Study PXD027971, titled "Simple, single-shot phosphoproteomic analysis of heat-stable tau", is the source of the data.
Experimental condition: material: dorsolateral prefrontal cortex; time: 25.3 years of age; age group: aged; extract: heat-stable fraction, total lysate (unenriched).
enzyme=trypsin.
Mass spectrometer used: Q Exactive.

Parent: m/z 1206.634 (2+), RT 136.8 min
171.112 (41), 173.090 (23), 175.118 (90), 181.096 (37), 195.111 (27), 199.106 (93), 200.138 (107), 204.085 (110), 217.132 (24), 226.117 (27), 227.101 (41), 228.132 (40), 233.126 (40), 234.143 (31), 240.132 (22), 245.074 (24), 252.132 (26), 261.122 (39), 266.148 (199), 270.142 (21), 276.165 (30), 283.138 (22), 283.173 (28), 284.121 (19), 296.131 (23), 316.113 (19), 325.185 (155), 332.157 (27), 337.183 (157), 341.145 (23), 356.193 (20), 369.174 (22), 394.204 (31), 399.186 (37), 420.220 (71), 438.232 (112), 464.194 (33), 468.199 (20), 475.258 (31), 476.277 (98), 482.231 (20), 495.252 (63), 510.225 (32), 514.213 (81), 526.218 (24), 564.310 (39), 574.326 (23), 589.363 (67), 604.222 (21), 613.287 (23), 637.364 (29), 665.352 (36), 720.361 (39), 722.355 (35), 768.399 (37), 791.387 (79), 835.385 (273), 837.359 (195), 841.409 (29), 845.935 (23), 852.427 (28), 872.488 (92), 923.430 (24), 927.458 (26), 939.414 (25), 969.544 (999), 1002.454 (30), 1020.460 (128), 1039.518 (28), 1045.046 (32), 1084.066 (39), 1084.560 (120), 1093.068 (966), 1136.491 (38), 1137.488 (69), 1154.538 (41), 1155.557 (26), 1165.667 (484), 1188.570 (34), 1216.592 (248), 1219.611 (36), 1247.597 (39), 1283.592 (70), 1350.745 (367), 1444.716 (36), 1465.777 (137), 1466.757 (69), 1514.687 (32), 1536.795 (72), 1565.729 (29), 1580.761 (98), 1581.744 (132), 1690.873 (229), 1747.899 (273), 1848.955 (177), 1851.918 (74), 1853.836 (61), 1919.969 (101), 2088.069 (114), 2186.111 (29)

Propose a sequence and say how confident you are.
NLPPAATGPGADGQPVPPWITVTR, near certain, 99%

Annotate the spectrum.
internal AT (173.09), y1 (175.12), internal PP (195.11), a2 (200.14), internal QP (226.12), b2 (228.13), internal PAA (240.13), internal PPA (266.15), y2 (276.17), internal GQP (283.14), b3 (325.19), internal PPAA (337.18), internal PGAD (341.15), internal PPAAT (438.23), b5-H2O (475.26), y4 (476.28), internal PPAATG (495.25), internal PGADGQ (526.22), b6 (564.31), y5 (589.36), a7 (637.36), b7 (665.35), y16^2 (845.94), y7 (872.49), y8 (969.54), y22-H2O^2 (1084.07), y22-NH3^2 (1084.56), y22^2 (1093.07), y10 (1165.67), b14 (1247.60), y12 (1350.75), y13 (1465.78), y14 (1536.80), y16 (1690.87), y17 (1747.90), y18 (1848.96), y19 (1919.97), y21 (2088.07)

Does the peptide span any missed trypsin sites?
The peptide contains none.

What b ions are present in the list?
b2, b3, b6, b7 and b14.